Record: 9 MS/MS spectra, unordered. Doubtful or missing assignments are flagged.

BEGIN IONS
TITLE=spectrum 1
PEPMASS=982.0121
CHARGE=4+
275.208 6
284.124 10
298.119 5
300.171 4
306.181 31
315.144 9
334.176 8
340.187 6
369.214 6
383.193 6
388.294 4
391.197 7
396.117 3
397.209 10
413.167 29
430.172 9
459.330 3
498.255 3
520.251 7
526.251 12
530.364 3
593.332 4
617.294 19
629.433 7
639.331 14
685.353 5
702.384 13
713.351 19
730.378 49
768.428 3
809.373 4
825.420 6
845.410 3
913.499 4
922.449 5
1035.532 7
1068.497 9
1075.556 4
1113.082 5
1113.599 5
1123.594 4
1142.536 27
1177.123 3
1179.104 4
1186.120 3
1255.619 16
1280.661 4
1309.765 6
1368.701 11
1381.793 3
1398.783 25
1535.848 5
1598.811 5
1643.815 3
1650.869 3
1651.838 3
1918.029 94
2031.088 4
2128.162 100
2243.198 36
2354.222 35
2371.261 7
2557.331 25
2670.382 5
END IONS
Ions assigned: 275.208 is y_2; 284.124 is GPE internal; 300.171 is LW internal; 306.181 is a_2; 315.144 is WQ internal; 334.176 is b_2; 340.187 is PEI internal; 383.193 is PAVD internal; 388.294 is y_3; 391.197 is b_3; 397.209 is LGPE internal; 413.167 is PAED internal; 430.172 is WQD internal; 459.330 is y_4; 520.251 is PAVDH internal; 526.251 is PAEDL internal; 530.364 is y_5; 593.332 is PIPAVD internal; 617.294 is b_5; 629.433 is y_6; 639.331 is PAEDLL internal; 702.384 is a_6; 730.378 is b_6; 768.428 is y_14(2+); 1075.556 is y_10; 1113.082 is y_21-18(2+); 1113.599 is y_21-17(2+); 1142.536 is b_10; 1177.123 is y_22-18(2+); 1186.120 is y_22(2+); 1255.619 is b_11; 1368.701 is b_12; 1398.783 is y_13; 1535.848 is y_14; 1650.869 is y_15; 1918.029 is y_18; 2031.088 is y_19; 2128.162 is y_20; 2243.198 is y_21; 2354.222 is y_22-17; 2371.261 is y_22; 2557.331 is y_23; 2670.382 is y_24
Potential peptides:
1. (cam)-YLGPEIPAEDLLWQDPIPAVDHPLIDESDVAALKK (confidence 0.75)
2. something unlisted (confidence 0.25)
Neutral mass: 3924.019 Da

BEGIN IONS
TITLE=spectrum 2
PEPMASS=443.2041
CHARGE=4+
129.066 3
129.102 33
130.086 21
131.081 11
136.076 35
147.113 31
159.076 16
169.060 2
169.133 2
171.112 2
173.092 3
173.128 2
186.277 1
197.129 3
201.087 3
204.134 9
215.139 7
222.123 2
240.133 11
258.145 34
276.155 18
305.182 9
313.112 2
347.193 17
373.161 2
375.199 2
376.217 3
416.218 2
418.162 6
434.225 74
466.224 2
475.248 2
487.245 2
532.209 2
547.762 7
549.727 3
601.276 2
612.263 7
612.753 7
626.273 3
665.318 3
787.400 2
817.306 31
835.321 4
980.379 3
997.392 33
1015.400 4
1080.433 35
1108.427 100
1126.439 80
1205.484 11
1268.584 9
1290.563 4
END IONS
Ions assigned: 129.102 is y_1-18; 130.086 is y_1-17; 131.081 is SA-28 internal; 136.076 is Y immonium; 147.113 is y_1; 159.076 is SA internal; 173.092 is AE-28 internal; 201.087 is AE internal; 215.139 is a_2; 258.145 is y_2-18; 276.155 is y_2; 347.193 is y_3; 416.218 is y_4-18; 434.225 is y_4; 626.273 is y_10(2+); 817.306 is b_6-18; 835.321 is b_6; 980.379 is b_7-18; 1108.427 is b_8-18; 1126.439 is b_8; 1205.484 is b_9-18
Potential peptides:
1. ELLYYDYQPLSAEK and a calcium ion in place of two protons (+37.947 Da), position not fixed by the fragments (confidence 0.90)
Neutral mass: 1768.787 Da

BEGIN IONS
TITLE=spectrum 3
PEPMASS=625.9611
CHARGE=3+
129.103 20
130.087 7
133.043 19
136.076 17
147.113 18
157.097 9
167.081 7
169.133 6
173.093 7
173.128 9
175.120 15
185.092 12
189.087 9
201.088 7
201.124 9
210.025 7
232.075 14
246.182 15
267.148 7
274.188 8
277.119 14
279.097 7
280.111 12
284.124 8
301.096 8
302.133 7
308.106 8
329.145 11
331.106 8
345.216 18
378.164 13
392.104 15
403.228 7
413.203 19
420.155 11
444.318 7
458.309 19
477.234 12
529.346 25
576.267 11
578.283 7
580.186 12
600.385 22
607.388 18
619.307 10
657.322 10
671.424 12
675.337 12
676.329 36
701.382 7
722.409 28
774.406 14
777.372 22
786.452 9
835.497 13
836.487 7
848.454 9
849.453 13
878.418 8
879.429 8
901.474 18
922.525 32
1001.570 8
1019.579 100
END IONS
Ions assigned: 129.103 is y_1-18; 130.087 is y_1-17; 133.043 is C(cam) immonium; 136.076 is Y immonium; 147.113 is y_1; 173.128 is y_3(2+); 189.087 is b_2; 246.182 is y_2; 331.106 is b_3-18; 378.164 is DYV internal; 392.104 is C(cam)AC(cam) internal; 413.203 is PSLD internal; 420.155 is b_4; 444.318 is y_4; 477.234 is DYVV internal; 576.267 is PSLDY internal; 580.186 is b_5; 607.388 is y_5; 675.337 is PSLDYV internal; 722.409 is y_6; 835.497 is y_7; 922.525 is y_8; 1001.570 is y_9-18; 1019.579 is y_9
Potential peptides:
1. STC(cam)AC(cam)FEPSLDYVVVK picked at isotope +1 (confidence 0.99)
Monoisotopic mass: 1873.8590 Da | Bond coverage: 12 of 15 | Neutral mass: 1874.861 Da (M+1 peak)

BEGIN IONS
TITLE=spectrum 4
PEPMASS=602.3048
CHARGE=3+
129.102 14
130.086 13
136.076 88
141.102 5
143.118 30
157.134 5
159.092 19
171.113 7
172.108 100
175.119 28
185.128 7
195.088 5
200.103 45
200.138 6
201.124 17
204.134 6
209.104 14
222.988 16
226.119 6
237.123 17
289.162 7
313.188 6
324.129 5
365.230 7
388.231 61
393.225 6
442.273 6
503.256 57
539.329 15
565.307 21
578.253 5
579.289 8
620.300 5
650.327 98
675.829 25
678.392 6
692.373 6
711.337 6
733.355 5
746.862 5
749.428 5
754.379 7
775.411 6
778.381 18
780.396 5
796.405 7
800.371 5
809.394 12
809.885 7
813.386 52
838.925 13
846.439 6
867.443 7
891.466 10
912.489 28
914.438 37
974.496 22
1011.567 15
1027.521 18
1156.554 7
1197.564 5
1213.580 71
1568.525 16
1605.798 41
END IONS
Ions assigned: 136.076 is Y immonium; 157.134 is AL-28 internal; 172.108 is a_2; 175.119 is y_1; 185.128 is AL internal; 195.088 is HG internal; 200.103 is b_2; 209.104 is AH internal; 289.162 is y_2; 313.188 is b_3; 324.129 is HGE internal; 388.231 is y_3; 393.225 is LAAH internal; 503.256 is y_4; 650.327 is y_5; 675.829 is y_11(2+); 711.337 is y_12(2+); 746.862 is y_13(2+); 778.381 is b_8; 813.386 is y_6; 838.925 is y_15(2+); 891.466 is b_9; 914.438 is y_7; 974.496 is b_10-18; 1027.521 is y_8; 1156.554 is y_9; 1213.580 is y_10; 1605.798 is y_14
Potential peptides:
1. (cam)-AALAAHGELTYFDVNR (confidence 0.65)
2. something unlisted (confidence 0.35)
Neutral mass: 1803.893 Da

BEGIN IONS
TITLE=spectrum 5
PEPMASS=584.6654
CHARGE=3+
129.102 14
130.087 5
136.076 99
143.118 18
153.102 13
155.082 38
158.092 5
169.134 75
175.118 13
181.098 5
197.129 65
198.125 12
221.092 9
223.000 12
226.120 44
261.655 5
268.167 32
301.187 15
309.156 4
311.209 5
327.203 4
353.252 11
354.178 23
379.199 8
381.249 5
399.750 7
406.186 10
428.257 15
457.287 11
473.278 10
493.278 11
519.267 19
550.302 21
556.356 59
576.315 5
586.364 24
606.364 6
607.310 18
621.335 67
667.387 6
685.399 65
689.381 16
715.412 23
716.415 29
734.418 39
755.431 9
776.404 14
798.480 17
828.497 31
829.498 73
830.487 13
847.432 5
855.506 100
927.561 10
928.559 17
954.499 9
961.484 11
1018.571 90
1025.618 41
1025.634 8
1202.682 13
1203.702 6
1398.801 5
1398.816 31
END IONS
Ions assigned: 129.102 is y_1-18; 130.087 is y_1-17; 136.076 is Y immonium; 155.082 is PG internal; 169.134 is PV-28 internal; 197.129 is PV internal; 198.125 is a_2; 221.092 is YG internal; 226.120 is b_2; 268.167 is PVA internal; 301.187 is y_3; 354.178 is b_3; 381.249 is PVAI internal; 399.750 is y_7(2+); 428.257 is y_8(2+); 457.287 is y_4; 493.278 is PQPVA internal; 550.302 is b_5; 556.356 is y_5; 606.364 is PQPVAI internal; 621.335 is b_6; 667.387 is y_6-18; 685.399 is y_6; 716.415 is b_7-18; 734.418 is b_7; 755.431 is y_14-17(2+); 798.480 is y_7; 855.506 is y_8; 954.499 is b_9; 1018.571 is y_9; 1202.682 is y_11; 1398.816 is y_13
Potential peptides:
1. (cam)-APQPVAIYGLEVRPGK (confidence 0.65)
2. something unlisted (confidence 0.35)
Neutral mass: 1750.974 Da

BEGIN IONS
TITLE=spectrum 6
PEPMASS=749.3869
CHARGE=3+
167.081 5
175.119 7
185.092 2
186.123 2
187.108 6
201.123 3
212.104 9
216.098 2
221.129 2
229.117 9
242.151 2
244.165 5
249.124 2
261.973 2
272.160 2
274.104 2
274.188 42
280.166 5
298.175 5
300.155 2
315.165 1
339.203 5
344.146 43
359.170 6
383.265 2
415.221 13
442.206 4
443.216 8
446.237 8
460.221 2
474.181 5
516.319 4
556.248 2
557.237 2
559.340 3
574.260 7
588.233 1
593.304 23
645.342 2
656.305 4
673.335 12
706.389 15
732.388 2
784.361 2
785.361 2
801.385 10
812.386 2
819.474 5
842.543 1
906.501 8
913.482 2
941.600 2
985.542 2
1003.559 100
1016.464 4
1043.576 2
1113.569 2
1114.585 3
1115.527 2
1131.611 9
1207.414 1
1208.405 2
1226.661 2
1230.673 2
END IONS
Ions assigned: 167.081 is PS-18 internal; 175.119 is y_1; 185.092 is PS internal; 201.123 is a_2; 212.104 is PN internal; 216.098 is TN internal; 221.129 is FT-28 internal; 229.117 is b_2; 249.124 is FT internal; 274.188 is y_2; 280.166 is PSL-18 internal; 298.175 is PSL internal; 315.165 is TNV internal; 344.146 is b_3; 359.170 is PNF internal; 415.221 is a_4; 443.216 is b_4; 446.237 is y_4; 460.221 is PNFT internal; 574.260 is PNFTN internal; 593.304 is y_5; 673.335 is PNFTNV internal; 706.389 is y_6; 784.361 is b_7-17; 801.385 is b_7; 819.474 is y_7; 906.501 is y_8; 985.542 is y_9-18; 1003.559 is y_9; 1016.464 is b_9; 1114.585 is y_10-17; 1115.527 is b_10; 1131.611 is y_10; 1230.673 is y_11
Potential peptides:
1. LDDVPNFTNVQPSLLFGDVR (confidence 0.99)
Monoisotopic mass: 2245.1379 Da | Precursor error: +0.4 ppm | Bond coverage: 14 of 19 | Neutral mass: 2245.139 Da

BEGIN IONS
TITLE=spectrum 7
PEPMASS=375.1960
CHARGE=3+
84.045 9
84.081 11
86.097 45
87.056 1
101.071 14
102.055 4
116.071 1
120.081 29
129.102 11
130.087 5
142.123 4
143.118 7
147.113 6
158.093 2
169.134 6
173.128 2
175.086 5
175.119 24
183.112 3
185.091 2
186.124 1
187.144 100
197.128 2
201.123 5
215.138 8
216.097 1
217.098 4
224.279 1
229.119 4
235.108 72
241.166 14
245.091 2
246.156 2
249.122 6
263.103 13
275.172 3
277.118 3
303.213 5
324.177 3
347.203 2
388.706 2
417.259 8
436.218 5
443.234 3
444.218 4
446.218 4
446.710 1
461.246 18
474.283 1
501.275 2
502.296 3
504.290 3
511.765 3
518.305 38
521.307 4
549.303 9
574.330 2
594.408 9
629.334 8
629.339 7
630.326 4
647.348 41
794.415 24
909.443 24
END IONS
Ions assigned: 84.045 is E-18 immonium; 84.081 is K-17 immonium; 86.097 is L/I immonium; 87.056 is N immonium; 102.055 is E immonium; 120.081 is F immonium; 158.093 is y_1-17; 175.119 is y_1; 187.144 is a_2; 197.128 is b_2-18; 201.123 is LD-28 internal; 215.138 is b_2; 216.097 is TN internal; 229.119 is LD internal; 235.108 is DF-28 internal; 249.122 is FE-28 internal; 263.103 is DF internal; 277.118 is FE internal; 303.213 is y_2; 324.177 is y_5(2+); 388.706 is y_6-18(2+); 417.259 is y_3; 446.218 is y_7-18(2+); 446.710 is y_7-17(2+); 501.275 is y_4-17; 511.765 is y_8(2+); 518.305 is y_4; 629.334 is y_5-18; 630.326 is y_5-17; 647.348 is y_5; 794.415 is y_6; 909.443 is y_7
Potential peptides:
1. TLDFETNKR (confidence 0.99)
Monoisotopic mass: 1122.5669 Da | Precursor error: -0.7 ppm | Bond coverage: 8 of 8 | Neutral mass: 1122.566 Da

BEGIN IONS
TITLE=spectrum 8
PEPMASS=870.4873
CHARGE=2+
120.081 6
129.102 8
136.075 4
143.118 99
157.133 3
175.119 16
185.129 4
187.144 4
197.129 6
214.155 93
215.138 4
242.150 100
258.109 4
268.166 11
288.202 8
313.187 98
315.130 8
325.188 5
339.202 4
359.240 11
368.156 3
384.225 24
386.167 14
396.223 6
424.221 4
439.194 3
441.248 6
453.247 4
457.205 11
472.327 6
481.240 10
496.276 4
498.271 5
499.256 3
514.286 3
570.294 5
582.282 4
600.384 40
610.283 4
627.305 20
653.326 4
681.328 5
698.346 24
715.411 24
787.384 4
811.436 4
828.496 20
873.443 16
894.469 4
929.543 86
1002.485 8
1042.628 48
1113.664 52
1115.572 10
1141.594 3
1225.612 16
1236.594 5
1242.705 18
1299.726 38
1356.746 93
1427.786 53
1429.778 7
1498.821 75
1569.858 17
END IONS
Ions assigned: 143.118 is a_1; 157.133 is AI-28 internal; 175.119 is y_1; 185.129 is AI internal; 187.144 is IT-28 internal; 197.129 is IT-18 internal; 214.155 is a_2; 215.138 is IT internal; 242.150 is b_2; 258.109 is GEA internal; 288.202 is y_2; 313.187 is b_3; 315.130 is AGGE internal; 359.240 is y_3; 384.225 is b_4; 441.248 is b_5; 472.327 is y_4; 498.271 is b_6; 600.384 is y_5; 627.305 is b_7; 698.346 is b_8; 715.411 is y_6; 811.436 is b_9; 828.496 is y_7; 894.469 is b_10-18; 929.543 is y_8; 1042.628 is y_9; 1113.664 is y_10; 1242.705 is y_11; 1299.726 is y_12; 1356.746 is y_13; 1427.786 is y_14; 1498.821 is y_15; 1569.858 is y_16
Potential peptides:
1. (cam)-LAAAGGEAITLDQLALR (confidence 0.70)
2. something unlisted (confidence 0.30)
Neutral mass: 1738.960 Da

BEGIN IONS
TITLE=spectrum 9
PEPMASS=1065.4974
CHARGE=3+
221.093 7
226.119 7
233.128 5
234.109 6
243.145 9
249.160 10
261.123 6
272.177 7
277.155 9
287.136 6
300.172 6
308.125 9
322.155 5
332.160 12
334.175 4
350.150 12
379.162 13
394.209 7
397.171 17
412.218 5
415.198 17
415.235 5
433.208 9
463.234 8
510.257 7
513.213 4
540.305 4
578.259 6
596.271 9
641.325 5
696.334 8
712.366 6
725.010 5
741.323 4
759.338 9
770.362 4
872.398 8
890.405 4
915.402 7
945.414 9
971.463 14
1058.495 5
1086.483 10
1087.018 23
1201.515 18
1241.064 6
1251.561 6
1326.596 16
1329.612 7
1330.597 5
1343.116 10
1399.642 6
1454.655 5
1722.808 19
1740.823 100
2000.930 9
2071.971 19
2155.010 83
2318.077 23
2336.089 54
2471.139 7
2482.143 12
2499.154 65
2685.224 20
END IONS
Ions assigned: 221.093 is YG internal; 226.119 is PQ internal; 233.128 is PY-28 internal; 234.109 is y_3; 243.145 is GGK internal; 249.160 is LY-28 internal; 261.123 is PY internal; 272.177 is WL-28 internal; 277.155 is LY internal; 287.136 is b_4; 300.172 is WL internal; 308.125 is YGS internal; 322.155 is YW-28 internal; 332.160 is PYA internal; 334.175 is LYG internal; 350.150 is YW internal; 379.162 is y_4-18; 397.171 is y_4; 412.218 is GKPE internal; 415.235 is b_5; 433.208 is PYAT internal; 463.234 is YWL internal; 510.257 is y_5; 513.213 is YYW internal; 596.271 is PYATY internal; 641.325 is b_7; 696.334 is y_6; 712.366 is b_8; 759.338 is PYATYY internal; 872.398 is b_9; 971.463 is b_10; 1058.495 is a_11; 1086.483 is b_11; 1087.018 is b_21(2+); 1201.515 is b_12; 1241.064 is b_23-18(2+); 1329.612 is b_13; 1343.116 is b_24(2+); 1399.642 is b_25(2+); 1454.655 is y_12; 1722.808 is b_17-18; 1740.823 is b_17; 2000.930 is b_19; 2071.971 is b_20; 2155.010 is b_21-18; 2318.077 is b_22-18; 2336.089 is b_22; 2482.143 is b_23-17; 2499.154 is b_23; 2685.224 is b_24
Potential peptides:
1. TAGGKPEAC(cam)VDDKPQSVPYATYYWLYGSA (confidence 0.99)
Monoisotopic mass: 3193.4703 Da | Precursor error: +0.0 ppm | Bond coverage: 18 of 28 | Neutral mass: 3193.470 Da

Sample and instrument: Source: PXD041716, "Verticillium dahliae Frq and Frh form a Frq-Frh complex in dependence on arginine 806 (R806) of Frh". organism=Verticillium dahliae JR2. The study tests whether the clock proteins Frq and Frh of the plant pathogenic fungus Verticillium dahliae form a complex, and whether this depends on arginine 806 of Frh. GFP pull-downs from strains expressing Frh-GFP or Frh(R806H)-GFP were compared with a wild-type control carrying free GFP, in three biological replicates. Digestion enzyme: trypsin. Instrument for these spectra: Q Exactive HF. Processing: isotope clusters collapsed and converted to charge 1; other peaks left as measured.